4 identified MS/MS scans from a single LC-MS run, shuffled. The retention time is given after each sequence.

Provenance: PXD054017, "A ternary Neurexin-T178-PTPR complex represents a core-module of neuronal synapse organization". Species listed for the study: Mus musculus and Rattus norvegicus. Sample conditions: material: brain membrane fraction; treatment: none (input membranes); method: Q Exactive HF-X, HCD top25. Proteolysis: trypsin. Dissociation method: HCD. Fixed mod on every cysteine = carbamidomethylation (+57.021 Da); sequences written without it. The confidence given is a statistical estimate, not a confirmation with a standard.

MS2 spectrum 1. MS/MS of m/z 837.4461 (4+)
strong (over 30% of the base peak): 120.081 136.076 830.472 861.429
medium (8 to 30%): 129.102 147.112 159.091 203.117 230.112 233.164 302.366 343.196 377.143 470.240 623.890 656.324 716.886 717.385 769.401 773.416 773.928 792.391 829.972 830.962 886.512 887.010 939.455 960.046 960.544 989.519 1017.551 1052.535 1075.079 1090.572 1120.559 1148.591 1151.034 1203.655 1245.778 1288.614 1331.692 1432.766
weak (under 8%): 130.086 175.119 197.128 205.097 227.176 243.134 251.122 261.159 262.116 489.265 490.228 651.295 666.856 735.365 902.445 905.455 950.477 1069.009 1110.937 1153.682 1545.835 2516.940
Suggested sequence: SNKELYGFLFNDFLLLTQITKPLGSSGTDK
Posterior probability: 0.99
Labelled peaks: y1+ +K 147.112, y7+ 651.295, y9+ +PL 861.429, y10+ +K 989.519, y11+ +T 1090.572, y12+ +I 1203.655, y13+ +Q 1331.692, y14+ +T 1432.766, y14++ 716.886, y15+ +L 1545.835, y15++ 773.416, y16++ +L 829.972, y17++ +L 886.512, y18++ +F 960.046, y19++ +D 1017.551, b4++ 230.112, b6+ +LY 735.365, b7+ +G 792.391, b8+ +F 939.455, b8++ 470.240, b9+ +L 1052.535, y1-H2O+ 129.102, y1-NH3+ 130.086, b19-NH3++ 1120.559, int. GF 205.097, int. LL 227.176, int. FL-CO 233.164, int. EL 243.134, int. FL 261.159, int. FN 262.116, int. LTQ 343.196, int. FND 377.143, int. DFLL 489.265, int. LFND 490.228, imm. F 120.081, imm. Y 136.076, y14++ isotope 717.385, y15++ isotope 773.928, y16++ isotope 830.472, y16++ 2nd isotope 830.962, y17++ isotope 887.010, y18++ isotope 960.544
RT (min): 147.8

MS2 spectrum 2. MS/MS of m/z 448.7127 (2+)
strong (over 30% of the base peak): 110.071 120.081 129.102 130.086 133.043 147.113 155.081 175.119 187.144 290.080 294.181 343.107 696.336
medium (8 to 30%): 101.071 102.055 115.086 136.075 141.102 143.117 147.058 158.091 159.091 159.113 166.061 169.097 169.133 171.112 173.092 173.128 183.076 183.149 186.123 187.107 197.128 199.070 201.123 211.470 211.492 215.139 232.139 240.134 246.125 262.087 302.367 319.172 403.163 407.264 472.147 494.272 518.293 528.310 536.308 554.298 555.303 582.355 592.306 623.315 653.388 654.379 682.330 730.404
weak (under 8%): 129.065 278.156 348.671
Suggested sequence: EACEIFK
Posterior probability: 0.99
Labelled peaks: y1+ +K 147.113, y2+ +F 294.181, y3+ +I 407.264, y4+ +E 536.308, y5+ +C 696.336, y5++ 348.671, y1-H2O+ 129.102, y1-NH3+ 130.086, y4-H2O+ 518.293, b2-H2O+ 183.076, b3-H2O+ 343.107, b4-H2O+ 472.147, a1+ 102.055, a2+ 173.092, int. CEI 403.163, imm. F 120.081, imm. C(cam) 133.043
RT (min): 49.0

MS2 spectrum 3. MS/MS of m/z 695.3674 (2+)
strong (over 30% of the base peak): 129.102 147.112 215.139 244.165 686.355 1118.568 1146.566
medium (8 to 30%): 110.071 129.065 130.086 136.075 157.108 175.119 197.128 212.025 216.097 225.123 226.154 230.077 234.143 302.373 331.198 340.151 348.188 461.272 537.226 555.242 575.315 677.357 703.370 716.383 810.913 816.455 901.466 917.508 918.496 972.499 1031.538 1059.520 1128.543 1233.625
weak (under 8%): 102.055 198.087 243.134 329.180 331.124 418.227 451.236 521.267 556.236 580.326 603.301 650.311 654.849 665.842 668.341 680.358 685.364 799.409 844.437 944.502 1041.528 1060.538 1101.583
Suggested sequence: RPWYIQGASSPK
Posterior probability: 0.99
Labelled peaks: y1+ +K 147.112, y2+ +P 244.165, y3+ +S 331.198, y4+ +S 418.227, y11+ 1233.625, b4+ 603.301, b5+ +I 716.383, b6+ +Q 844.437, b7+ +G 901.466, b7++ 451.236, b8+ +A 972.499, b9+ +S 1059.520, b10+ +S 1146.566, y1-H2O+ 129.102, y1-NH3+ 130.086, y2-H2O+ 226.154, y10-H2O+ 1118.568, b9-H2O+ 1041.528, b9-H2O++ 521.267, b10-H2O+ 1128.543, a8+ 944.502, precursor-H2O++ 686.355, int. GA 129.065, int. GAS-H2O 198.087, int. GAS 216.097, imm. Y 136.075, b9+ isotope 1060.538
Probably mixed in: EIDNTLQNINSK, charge 2, m/z 694.85; its peaks: y2+ 234.143, b2+ 243.134, y3+ 348.188, y4+ 461.272, y5+ 575.315, y6+ 703.370, y7+ 816.455, y8+ 917.508, y9+ 1031.538
RT (min): 57.9

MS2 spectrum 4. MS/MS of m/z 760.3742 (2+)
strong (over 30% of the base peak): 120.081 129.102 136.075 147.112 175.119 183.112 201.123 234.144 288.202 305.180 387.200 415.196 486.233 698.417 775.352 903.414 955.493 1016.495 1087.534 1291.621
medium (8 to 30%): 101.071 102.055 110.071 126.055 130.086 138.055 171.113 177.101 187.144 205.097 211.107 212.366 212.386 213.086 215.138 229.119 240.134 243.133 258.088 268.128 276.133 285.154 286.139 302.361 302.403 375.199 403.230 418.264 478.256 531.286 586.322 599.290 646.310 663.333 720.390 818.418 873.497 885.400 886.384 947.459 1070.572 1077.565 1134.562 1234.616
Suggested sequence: EVGFALQEDQDIR
Posterior probability: 0.99
Labelled peaks: y1+ +R 175.119, y2+ +I 288.202, y3+ +D 403.230, y4+ +Q 531.286, y5+ +D 646.310, y6+ +E 775.352, y7+ +Q 903.414, y8+ +L 1016.495, y9+ +A 1087.534, y10+ +F 1234.616, y11+ +G 1291.621, b2+ +EV 229.119, b3+ +G 286.139, y7-H2O+ 885.400, y7-NH3+ 886.384, b2-H2O+ 211.107, b3-H2O+ 268.128, b4-H2O+ 415.196, b5-H2O+ 486.233, a1+ 102.055, a2+ 201.123, int. GF-CO 177.101, int. GF 205.097, int. GFA 276.133, int. VGFA 375.199, imm. Q 101.071, imm. F 120.081
RT (min): 83.0